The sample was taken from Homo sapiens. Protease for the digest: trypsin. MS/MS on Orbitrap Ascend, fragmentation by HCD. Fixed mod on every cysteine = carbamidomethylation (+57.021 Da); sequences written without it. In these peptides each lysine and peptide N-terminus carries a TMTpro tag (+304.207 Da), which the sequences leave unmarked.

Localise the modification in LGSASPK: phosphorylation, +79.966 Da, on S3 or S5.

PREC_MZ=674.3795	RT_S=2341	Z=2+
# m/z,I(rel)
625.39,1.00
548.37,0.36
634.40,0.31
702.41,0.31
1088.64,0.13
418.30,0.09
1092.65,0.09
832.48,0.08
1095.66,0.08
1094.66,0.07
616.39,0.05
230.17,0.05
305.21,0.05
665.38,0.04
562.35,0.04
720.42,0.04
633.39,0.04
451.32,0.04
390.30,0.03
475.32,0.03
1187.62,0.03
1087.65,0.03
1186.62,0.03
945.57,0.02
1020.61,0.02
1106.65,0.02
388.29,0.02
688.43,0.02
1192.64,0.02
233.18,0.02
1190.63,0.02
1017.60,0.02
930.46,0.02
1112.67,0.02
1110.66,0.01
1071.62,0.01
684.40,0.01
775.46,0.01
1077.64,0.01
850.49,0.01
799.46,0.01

The observation of b3+ at 562.35 and b4+ at 633.39 is consistent with S5 and inconsistent with S3. Site: S5. Peptide: LGSAS[+79.9663]PK.

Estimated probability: 99%
Fragment matches:
  625.39 prec-H3PO4++
  548.37 y2+
  702.41 b5-H3PO4+
  418.30 b1+
  832.48 y6-H3PO4+
  305.21 whole tag
  665.38 prec-H2O++
  562.35 b3+
  633.39 b4+
  451.32 y1+
  390.30 a1+
  475.32 b2+
  688.43 y4-H3PO4+
  930.46 y6+
  775.46 y5-H3PO4+
  799.46 b6-H3PO4+